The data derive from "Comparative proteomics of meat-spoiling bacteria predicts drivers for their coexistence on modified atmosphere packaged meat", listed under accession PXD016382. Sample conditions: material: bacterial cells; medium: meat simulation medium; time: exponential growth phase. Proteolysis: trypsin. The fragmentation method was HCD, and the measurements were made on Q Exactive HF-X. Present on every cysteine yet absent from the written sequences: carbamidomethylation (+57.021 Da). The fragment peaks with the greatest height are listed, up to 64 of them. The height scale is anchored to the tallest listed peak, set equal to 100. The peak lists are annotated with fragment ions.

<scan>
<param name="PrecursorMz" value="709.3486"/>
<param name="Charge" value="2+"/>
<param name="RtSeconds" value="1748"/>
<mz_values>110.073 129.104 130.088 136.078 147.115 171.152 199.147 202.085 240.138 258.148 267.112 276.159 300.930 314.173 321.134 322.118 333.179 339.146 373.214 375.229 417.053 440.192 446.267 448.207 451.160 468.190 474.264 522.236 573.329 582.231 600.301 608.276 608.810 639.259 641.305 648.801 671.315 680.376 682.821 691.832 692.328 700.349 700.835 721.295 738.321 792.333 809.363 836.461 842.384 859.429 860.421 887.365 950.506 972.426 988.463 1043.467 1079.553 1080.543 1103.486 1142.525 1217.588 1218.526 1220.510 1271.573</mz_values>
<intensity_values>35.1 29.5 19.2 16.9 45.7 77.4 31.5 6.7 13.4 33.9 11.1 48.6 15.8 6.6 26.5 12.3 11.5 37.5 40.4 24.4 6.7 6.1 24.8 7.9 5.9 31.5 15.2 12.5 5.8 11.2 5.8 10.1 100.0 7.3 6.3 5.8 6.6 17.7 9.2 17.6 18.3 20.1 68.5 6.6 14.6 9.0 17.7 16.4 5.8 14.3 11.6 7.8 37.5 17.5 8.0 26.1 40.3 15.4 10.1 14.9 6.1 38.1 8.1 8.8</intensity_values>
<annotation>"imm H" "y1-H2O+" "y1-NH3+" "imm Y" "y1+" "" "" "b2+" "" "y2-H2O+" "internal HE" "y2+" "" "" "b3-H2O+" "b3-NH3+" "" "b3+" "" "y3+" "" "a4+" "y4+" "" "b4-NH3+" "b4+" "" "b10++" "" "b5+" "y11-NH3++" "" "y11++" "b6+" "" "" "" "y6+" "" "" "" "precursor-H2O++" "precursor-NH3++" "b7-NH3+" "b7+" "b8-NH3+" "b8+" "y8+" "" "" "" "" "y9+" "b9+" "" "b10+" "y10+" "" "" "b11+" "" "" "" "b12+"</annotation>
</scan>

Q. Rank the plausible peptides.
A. {"SNHENGVAYAVEK": "99%"}

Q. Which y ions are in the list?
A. y1, y2, y3, y4, y6, y8, y9, y10 and y11.

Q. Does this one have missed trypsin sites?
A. No.

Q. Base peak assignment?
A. It is y11++ at m/z 608.810: the last 11 residues (HENGVAYAVEK), charge 2+.

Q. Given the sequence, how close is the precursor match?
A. Calculation gives m/z 709.3390, hence an error of +13.6 ppm.